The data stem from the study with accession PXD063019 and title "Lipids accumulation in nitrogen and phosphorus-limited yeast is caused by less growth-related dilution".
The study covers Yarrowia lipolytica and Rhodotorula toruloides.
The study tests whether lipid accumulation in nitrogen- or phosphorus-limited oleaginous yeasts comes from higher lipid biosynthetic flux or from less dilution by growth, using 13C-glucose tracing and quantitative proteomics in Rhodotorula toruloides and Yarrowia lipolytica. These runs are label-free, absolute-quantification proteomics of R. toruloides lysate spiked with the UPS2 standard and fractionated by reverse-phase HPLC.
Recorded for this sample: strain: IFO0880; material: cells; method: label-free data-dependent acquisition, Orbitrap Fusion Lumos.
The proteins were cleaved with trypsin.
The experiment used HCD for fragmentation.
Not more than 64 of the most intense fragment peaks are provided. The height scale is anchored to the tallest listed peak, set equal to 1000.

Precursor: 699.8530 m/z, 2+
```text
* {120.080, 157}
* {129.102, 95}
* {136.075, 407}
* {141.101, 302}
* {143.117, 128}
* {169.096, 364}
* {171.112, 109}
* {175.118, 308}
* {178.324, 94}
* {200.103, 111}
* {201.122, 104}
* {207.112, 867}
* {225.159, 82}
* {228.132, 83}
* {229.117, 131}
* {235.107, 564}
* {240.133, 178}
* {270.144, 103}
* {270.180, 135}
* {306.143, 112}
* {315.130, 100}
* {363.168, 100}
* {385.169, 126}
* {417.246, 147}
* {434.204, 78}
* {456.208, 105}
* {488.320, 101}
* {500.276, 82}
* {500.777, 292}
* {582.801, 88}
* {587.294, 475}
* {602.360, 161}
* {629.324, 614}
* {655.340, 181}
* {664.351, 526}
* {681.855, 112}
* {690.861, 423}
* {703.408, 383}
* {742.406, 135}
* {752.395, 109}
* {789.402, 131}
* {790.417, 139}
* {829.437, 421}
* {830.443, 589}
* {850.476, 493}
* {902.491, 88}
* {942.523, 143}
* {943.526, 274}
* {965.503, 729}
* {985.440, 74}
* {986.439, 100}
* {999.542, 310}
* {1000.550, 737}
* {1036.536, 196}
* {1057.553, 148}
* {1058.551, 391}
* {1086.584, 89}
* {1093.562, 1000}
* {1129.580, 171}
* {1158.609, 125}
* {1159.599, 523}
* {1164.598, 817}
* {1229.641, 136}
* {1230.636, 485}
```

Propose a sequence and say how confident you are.
AYAGADFTNSLLR - 99%

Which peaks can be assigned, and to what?
y10 = 1093.562, a2 = 207.112, y11 = 1164.598, y8 = 965.503, b2 = 235.107, y7 = 850.476, immonium Y = 136.075, y6 = 703.408, y1 = 175.118, y9 = 1036.536, y5 = 602.360, immonium F = 120.080, b3 = 306.143, AGA internal = 200.103, SL internal = 201.122, y4 = 488.320, AGAD internal = 315.130, b4 = 363.168, y11(2+) = 582.801, b5 = 434.204